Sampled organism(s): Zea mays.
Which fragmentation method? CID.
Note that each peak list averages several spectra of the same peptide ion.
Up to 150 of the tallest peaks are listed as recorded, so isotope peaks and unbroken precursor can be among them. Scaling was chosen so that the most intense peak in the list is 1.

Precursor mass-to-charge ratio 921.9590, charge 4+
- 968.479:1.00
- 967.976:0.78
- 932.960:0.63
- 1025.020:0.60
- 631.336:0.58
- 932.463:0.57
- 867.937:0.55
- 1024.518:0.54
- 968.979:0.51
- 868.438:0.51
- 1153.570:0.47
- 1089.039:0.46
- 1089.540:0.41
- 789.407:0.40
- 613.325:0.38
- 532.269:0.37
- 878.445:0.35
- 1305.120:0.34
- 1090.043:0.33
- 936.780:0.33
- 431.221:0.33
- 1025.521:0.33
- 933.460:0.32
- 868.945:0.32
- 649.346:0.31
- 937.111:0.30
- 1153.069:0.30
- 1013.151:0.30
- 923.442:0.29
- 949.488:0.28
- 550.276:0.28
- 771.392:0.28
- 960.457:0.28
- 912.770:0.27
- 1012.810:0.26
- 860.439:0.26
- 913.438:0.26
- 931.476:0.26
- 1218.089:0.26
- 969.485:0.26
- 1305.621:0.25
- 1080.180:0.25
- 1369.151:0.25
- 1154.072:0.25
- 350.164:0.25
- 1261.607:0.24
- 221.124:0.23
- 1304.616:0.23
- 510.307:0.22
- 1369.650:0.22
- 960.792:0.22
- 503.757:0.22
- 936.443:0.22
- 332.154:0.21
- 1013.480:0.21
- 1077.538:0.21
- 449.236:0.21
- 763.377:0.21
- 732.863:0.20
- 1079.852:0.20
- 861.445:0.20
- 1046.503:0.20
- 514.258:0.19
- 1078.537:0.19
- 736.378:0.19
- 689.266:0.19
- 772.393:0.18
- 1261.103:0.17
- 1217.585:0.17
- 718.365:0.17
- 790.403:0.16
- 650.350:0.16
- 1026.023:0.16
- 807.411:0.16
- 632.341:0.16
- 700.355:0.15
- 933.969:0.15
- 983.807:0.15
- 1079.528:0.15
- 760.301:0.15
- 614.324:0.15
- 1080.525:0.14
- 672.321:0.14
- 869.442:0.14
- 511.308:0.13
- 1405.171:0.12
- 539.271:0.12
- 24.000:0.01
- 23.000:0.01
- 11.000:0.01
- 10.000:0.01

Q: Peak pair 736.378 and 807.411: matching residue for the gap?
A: The separation is 71.033, consistent with alanine (A) at residue mass 71.037.

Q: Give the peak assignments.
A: 510.307 y4+, 539.271 y9++, 867.937 y15++, 932.463 y16++ +E, 967.976 y17++ +A, 1024.518 y18++ +L, 1089.039 y19++ +E, 1153.069 y20++ +Q, 1217.585 y21++ +E, 1261.103 y22++ +S, 1304.616 y23++ +S, 912.770 y25+++ +GA, 936.443 y26+++ +A, 983.807 y28+++ +AA, 1012.810 y29+++ +S, 350.164 b3+ +TFT, 449.236 b4+ +V, 550.276 b5+ +T, 649.346 b6+ +V, 736.378 b7+ +S, 807.411 b8+ +A, 878.445 b9+ +A, 949.488 b10+ +A, 1077.538 b12+ +GA, 332.154 b3-H2O+, 431.221 b4-H2O+, 532.269 b5-H2O+, 631.336 b6-H2O+, 718.365 b7-H2O+, 789.407 b8-H2O+, 860.439 b9-H2O+, 931.476 b10-H2O+, 221.124 a2+, 511.308 y4+ isotope, 632.341 b6-H2O+ isotope, 650.350 b6+ isotope, 790.403 b8-H2O+ isotope, 861.445 b9-H2O+ isotope, 868.438 y15++ isotope, 868.945 y15++ 2nd isotope, 869.442 y15++ 3rd isotope, 932.960 y16++ isotope, 933.460 y16++ 2nd isotope, 933.969 y16++ 3rd isotope, 936.780 y26+++ isotope, 937.111 y26+++ 2nd isotope, 968.479 y17++ isotope, 968.979 y17++ 2nd isotope, 969.485 y17++ 3rd isotope, 1013.151 y29+++ isotope, 1013.480 y29+++ 2nd isotope, 1025.020 y18++ isotope, 1025.521 y18++ 2nd isotope, 1026.023 y18++ 3rd isotope, 1078.537 b12+ isotope, 1079.528 b12+ 2nd isotope, 1080.525 b12+ 3rd isotope, 1089.540 y19++ isotope, 1090.043 y19++ 2nd isotope, 1153.570 y20++ isotope, 1154.072 y20++ 2nd isotope, 1218.089 y21++ isotope, 1261.607 y22++ isotope, 1305.120 y23++ isotope, 1305.621 y23++ 2nd isotope

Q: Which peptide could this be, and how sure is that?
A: {"TFTVTVSAAAGASSEQELAEGTLSWLSHDLDHVVR": "secure, 99%"}

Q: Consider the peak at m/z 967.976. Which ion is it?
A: Ion y17++ is the peak at m/z 967.976: the last 17 residues (AEGTLSWLSHDLDHVVR), charge 2+.

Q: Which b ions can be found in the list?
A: b3, b4, b5, b6, b7, b8, b9, b10 and b12.